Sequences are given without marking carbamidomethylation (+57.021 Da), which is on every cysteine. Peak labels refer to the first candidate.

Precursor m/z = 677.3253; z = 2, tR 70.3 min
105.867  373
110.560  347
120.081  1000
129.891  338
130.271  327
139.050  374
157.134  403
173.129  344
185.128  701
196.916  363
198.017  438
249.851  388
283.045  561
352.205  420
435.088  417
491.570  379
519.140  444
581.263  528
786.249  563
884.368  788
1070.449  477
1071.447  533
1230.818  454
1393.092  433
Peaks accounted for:
y4: 581.263
y7: 884.368
y8: 1070.449
b2: 185.128
a2: 157.134
y8 M+1: 1071.447
Sequence: IAVWTSDYENR (90%)
Calculated monoisotopic mass: 1352.6361 Da
Error: -0.0 ppm
Bond coverage: 4 of 10
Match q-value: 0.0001
Precursor neutral mass: 1352.636 Da
Stretches of unproven order: I1-A2, T5-D7, Y8-R11

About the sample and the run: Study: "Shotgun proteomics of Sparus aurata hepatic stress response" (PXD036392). The sample comes from Sparus aurata. Recorded for this sample: material: liver; trial: overcrowding; time: 54 days. Digestion enzyme: trypsin. The peptides were measured on Q Exactive.